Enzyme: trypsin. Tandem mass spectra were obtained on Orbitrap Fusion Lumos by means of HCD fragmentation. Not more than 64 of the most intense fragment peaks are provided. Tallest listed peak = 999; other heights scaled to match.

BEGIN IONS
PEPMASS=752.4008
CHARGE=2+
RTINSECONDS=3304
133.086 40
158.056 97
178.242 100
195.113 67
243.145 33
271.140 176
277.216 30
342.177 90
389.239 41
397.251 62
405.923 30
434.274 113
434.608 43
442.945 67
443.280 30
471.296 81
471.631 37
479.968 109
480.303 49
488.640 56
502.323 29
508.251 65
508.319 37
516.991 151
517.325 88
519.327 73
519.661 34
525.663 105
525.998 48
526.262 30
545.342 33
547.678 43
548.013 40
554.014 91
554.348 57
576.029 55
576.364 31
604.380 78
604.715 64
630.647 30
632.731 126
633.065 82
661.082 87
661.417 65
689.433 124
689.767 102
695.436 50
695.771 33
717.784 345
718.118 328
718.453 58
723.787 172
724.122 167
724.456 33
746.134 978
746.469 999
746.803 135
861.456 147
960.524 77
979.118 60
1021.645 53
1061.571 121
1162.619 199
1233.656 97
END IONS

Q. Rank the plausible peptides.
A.
1. [Carbamyl]-NLATTVTEEILEK 90%

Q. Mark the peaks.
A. 389.239 y3, 502.323 y4, 861.456 y7, 960.524 y8, 1061.571 y9, 1162.619 y10, 1233.656 y11, 158.056 b1, 271.140 b2, 342.177 b3, 526.262 b5-H2O, 243.145 a2

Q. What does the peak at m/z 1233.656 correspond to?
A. At m/z 1233.656 the ion is y11, which denotes the last 11 residues (ATTVTEEILEK), charge 1+.

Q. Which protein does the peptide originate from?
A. Heterogeneous nuclear ribonucleoprotein R (HNRNPR, O43390), residues 347 to 359.

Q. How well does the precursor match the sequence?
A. The expected m/z is 752.3987, making the error +2.8 ppm.

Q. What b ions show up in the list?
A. b1, b2 and b3.